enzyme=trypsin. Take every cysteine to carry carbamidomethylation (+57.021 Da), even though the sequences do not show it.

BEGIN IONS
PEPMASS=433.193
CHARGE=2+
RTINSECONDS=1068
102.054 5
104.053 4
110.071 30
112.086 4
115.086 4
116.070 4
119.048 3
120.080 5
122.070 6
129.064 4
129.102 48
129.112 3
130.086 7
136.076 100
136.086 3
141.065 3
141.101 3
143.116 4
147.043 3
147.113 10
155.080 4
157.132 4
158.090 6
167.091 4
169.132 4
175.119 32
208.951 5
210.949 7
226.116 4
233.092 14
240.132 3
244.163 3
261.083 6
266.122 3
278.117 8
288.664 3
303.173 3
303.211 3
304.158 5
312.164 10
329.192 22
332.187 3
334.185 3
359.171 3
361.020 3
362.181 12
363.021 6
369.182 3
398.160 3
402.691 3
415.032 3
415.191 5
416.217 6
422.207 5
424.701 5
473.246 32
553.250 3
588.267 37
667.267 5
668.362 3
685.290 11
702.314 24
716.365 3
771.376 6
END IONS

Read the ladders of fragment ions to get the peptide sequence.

Since the precursor at m/z 433.193 has charge 2+, its neutral mass is 864.371 Da.

y series (read from the C-terminus; start 19.018, water plus a proton):
y1 175.119: +156.101 = R
y3 329.192: +154.073 = a gap (could be G + P, in either order)
y4 416.217: +87.025 = S
y5 473.246: +57.029 = G
y6 588.267: +115.021 = D
y7 702.314: +114.047 = N
Gap from the last y ion to MH+: 163.06 = Y

Combined: YNDGS(154.073 Da)R. These steps give only the mass of each gap.

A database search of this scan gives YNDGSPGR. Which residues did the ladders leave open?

The gap of 154.073 is PG, calculated 154.074.
The peptide's calculated mass is 864.373 Da.

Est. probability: 99%
Identified fragments: immonium R-NH3 (112.086) | immonium R (129.112) | immonium Y (136.076) | int(PG) (155.080) | y1-NH3 (158.090) | y1 (175.119) | b2-NH3 (261.083) | b2 (278.117) | y3-NH3 (312.164) | y3 (329.192) | y4 (416.217) | y5 (473.246) | y6 (588.267) | y7-NH3 (685.290) | y7 (702.314)